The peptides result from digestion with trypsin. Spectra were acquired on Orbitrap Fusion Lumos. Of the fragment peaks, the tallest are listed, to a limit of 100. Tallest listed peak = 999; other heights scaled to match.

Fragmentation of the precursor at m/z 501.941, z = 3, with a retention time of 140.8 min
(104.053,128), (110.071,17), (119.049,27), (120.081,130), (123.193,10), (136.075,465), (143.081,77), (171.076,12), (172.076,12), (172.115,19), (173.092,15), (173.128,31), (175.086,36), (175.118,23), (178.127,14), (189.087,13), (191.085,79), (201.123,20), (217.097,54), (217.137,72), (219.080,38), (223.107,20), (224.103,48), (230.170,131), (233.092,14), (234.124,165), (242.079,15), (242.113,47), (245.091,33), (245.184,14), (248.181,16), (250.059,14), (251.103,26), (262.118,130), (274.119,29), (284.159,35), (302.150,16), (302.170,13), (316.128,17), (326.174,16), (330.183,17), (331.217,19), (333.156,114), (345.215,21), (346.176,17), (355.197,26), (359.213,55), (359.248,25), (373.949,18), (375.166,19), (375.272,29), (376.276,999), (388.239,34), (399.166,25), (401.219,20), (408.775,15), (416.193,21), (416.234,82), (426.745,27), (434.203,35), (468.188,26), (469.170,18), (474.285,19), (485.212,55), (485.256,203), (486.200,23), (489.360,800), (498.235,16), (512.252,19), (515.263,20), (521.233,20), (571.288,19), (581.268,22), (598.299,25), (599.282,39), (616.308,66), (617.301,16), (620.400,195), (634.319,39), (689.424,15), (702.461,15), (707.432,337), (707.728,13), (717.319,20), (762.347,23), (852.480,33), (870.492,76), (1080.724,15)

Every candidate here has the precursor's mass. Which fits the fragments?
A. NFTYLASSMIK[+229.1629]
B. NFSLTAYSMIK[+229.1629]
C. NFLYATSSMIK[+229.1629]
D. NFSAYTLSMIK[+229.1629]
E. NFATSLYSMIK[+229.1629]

E

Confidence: 99%
Peak labels: [(104.053, "imm M"), (120.081, "imm F"), (136.075, "imm Y"), (171.076, "int TS-H2O"), (173.092, "int AT"), (173.128, "int SL-CO"), (189.087, "int TS"), (191.085, "int SM-CO"), (201.123, "int SL"), (219.080, "int SM"), (223.107, "int YS-CO"), (230.170, "tag ion"), (233.092, "int YS-H2O"), (234.124, "a2"), (245.091, "b2-NH3"), (245.184, "y2 2+"), (251.103, "int YS"), (262.118, "b2"), (284.159, "int TSL-H2O"), (302.170, "int TSL"), (316.128, "b3-NH3"), (333.156, "b3"), (345.215, "y4-H2O 2+"), (359.248, "y1-NH3"), (376.276, "y1"), (416.193, "b4-H2O"), (426.745, "y5-H2O 2+"), (434.203, "b4"), (489.360, "y2"), (521.233, "b5"), (616.308, "b6-H2O"), (620.400, "y3"), (634.319, "b6"), (689.424, "y4-H2O"), (707.432, "y4"), (852.480, "y5-H2O"), (870.492, "y5")]